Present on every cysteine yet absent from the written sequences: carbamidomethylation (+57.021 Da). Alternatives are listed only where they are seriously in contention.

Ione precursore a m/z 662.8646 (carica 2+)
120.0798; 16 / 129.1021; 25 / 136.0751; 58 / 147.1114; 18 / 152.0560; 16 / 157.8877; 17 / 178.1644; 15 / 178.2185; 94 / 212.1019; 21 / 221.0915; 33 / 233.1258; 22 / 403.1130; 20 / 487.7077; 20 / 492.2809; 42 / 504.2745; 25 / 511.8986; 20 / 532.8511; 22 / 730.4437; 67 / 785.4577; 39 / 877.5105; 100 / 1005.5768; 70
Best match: YGVQFLLDTLR - firm
Mods: none; Calculated mass: 1323.7187 Da; Mass error: -3.0 ppm; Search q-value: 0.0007; Neutral mass: 1323.715 Da
Peaks accounted for: {"120.0798": "F immonium", "136.0751": "Y immonium", "221.0915": "b2", "504.2745": "y4", "730.4437": "y6", "877.5105": "y7", "1005.5768": "y8"}

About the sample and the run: Material from Homo sapiens was analysed. Recorded for this sample: material: retinal pigment epithelium, organelle-enriched fraction; clinical group: no AMD (Minnesota Grading System stage 1). Cleaved with trypsin. Instrument: Orbitrap Fusion Lumos.